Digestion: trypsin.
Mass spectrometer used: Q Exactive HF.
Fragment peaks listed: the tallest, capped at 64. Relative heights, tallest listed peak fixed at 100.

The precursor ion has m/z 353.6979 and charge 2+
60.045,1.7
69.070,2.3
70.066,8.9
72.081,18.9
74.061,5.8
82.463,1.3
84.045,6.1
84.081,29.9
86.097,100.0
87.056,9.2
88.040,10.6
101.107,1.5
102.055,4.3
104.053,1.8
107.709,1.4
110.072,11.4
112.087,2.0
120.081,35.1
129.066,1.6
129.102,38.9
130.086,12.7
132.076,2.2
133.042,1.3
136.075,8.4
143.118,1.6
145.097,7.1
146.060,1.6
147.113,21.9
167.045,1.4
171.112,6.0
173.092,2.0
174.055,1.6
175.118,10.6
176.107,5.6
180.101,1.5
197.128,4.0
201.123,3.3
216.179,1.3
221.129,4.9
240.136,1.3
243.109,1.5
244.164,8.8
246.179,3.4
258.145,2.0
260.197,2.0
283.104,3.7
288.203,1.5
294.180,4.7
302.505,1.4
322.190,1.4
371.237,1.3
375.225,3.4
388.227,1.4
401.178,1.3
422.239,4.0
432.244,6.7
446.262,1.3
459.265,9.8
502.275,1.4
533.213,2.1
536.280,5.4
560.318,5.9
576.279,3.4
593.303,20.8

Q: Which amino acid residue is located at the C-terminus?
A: K, lysine.

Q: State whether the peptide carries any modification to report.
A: No, there is none to report.

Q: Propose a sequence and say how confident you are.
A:
1. IGNGAFK | 98%

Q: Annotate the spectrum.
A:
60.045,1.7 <n/a>
69.070,2.3 <n/a>
70.066,8.9 <n/a>
72.081,18.9 <n/a>
74.061,5.8 <n/a>
82.463,1.3 <n/a>
84.045,6.1 <n/a>
84.081,29.9 <imm(K-NH3)>
86.097,100.0 <imm(L/I)>
87.056,9.2 <imm(N)>
88.040,10.6 <n/a>
101.107,1.5 <imm(K)>
102.055,4.3 <n/a>
104.053,1.8 <n/a>
107.709,1.4 <n/a>
110.072,11.4 <n/a>
112.087,2.0 <n/a>
120.081,35.1 <imm(F)>
129.066,1.6 <internal GA>
129.102,38.9 <y1-H2O>
130.086,12.7 <y1-NH3>
132.076,2.2 <n/a>
133.042,1.3 <n/a>
136.075,8.4 <n/a>
143.118,1.6 <a2>
145.097,7.1 <n/a>
146.060,1.6 <n/a>
147.113,21.9 <y1>
167.045,1.4 <n/a>
171.112,6.0 <b2>
173.092,2.0 <n/a>
174.055,1.6 <n/a>
175.118,10.6 <n/a>
176.107,5.6 <n/a>
180.101,1.5 <n/a>
197.128,4.0 <n/a>
201.123,3.3 <n/a>
216.179,1.3 <n/a>
221.129,4.9 <n/a>
240.136,1.3 <n/a>
243.109,1.5 <internal NGA>
244.164,8.8 <n/a>
246.179,3.4 <n/a>
258.145,2.0 <n/a>
260.197,2.0 <n/a>
283.104,3.7 <n/a>
288.203,1.5 <n/a>
294.180,4.7 <y2>
302.505,1.4 <n/a>
322.190,1.4 <n/a>
371.237,1.3 <n/a>
375.225,3.4 <n/a>
388.227,1.4 <n/a>
401.178,1.3 <n/a>
422.239,4.0 <y4>
432.244,6.7 <n/a>
446.262,1.3 <n/a>
459.265,9.8 <n/a>
502.275,1.4 <n/a>
533.213,2.1 <n/a>
536.280,5.4 <y5>
560.318,5.9 <n/a>
576.279,3.4 <y6-NH3>
593.303,20.8 <y6>